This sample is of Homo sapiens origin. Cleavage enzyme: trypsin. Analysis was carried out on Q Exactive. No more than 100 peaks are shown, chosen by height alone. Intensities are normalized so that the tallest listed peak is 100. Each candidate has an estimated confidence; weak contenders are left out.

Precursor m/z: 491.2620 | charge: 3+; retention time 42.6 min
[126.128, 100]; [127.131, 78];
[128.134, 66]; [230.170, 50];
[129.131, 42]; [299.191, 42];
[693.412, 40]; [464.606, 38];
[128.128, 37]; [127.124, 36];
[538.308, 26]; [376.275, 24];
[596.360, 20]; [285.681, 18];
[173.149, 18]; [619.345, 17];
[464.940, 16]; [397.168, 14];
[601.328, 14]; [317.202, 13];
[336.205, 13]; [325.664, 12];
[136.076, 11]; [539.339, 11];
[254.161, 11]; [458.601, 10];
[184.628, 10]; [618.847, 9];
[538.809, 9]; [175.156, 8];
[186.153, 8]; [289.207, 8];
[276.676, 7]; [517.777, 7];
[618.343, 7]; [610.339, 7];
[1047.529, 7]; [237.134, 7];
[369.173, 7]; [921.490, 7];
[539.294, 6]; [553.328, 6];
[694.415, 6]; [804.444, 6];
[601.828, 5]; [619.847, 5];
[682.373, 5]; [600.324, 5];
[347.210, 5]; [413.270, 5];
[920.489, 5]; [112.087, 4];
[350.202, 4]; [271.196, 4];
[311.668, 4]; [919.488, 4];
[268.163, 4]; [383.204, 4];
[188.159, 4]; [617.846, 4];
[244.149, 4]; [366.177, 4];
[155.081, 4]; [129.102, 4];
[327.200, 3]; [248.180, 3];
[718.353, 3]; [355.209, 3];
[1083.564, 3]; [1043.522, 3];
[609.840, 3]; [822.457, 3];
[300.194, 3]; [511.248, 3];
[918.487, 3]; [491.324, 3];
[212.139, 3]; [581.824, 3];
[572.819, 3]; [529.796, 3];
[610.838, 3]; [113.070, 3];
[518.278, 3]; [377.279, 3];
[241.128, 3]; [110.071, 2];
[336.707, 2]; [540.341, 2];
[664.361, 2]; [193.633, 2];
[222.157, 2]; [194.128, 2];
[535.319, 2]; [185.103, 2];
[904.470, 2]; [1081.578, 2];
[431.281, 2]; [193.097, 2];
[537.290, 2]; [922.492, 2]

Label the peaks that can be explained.
376.275 = y1, 539.339 = y2, 596.360 = y3, 693.412 = y4, 347.210 = y4^2, 822.457 = y5, 538.308 = y7^2, 397.168 = b1, 325.664 = b3^2, 804.444 = y5-H2O, 529.796 = y7-NH3^2, 276.676 = b3-H3PO4^2, 369.173 = a1, 458.601 = precursor-H3PO4^3, 383.204 = internal-PRE, 112.087 = imm(R-NH3), 136.076 = imm(Y), 230.170 = cleaved tag, 126.128 = tag reporter, 127.124 = tag reporter, 127.131 = tag reporter, 128.128 = tag reporter, 128.134 = tag reporter, 129.131 = tag reporter, 377.279 = y1 13C, 538.809 = y7^2 13C, 540.341 = y2 13C, 694.415 = y4 13C

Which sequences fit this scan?
(+229.16)-S(+79.97)PREPGYK(+229.16) (confidence 0.99)

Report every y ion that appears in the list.
y1, y2, y3, y4, y5 and y7.

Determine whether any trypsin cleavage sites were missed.
The enzyme failed to cut after R3, giving a count of 1.